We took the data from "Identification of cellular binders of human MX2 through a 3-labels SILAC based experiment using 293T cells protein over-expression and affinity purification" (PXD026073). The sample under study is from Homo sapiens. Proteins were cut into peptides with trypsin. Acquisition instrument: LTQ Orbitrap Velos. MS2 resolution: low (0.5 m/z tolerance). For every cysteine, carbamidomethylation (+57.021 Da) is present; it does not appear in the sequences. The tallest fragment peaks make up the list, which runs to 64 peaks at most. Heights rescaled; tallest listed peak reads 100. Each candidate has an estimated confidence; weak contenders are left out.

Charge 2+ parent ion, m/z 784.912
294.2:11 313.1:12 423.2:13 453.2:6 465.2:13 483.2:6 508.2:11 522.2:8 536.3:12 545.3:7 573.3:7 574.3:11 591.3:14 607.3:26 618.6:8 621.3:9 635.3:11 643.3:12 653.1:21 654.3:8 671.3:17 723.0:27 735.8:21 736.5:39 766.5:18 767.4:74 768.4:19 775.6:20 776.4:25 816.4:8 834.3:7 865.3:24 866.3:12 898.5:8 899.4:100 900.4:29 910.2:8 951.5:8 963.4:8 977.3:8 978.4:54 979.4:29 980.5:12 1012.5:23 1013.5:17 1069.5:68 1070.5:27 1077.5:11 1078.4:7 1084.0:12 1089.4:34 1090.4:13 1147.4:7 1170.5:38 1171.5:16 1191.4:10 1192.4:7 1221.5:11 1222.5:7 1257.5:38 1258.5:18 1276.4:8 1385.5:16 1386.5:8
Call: YTLNVLEDLGDGQK[Label:2H(4)] [confident, 99%]
PTMs: a SILAC label on K14
Calculated monoisotopic mass: 1567.8032 Da
Share of listed intensity explained: 23%
Peak annotations: y5 (508.2), b5-H2O (573.3), b5-NH3 (574.3), b5 (591.3), y6 (621.3), y12^2 (653.1), y7 (736.5), b7-NH3 (816.4), y8 (865.3), y8 iso1 (866.3), y9 (978.4), y9 iso1 (979.4), y10 (1077.5), y10 iso1 (1078.4), y11 (1191.4), y11 iso1 (1192.4)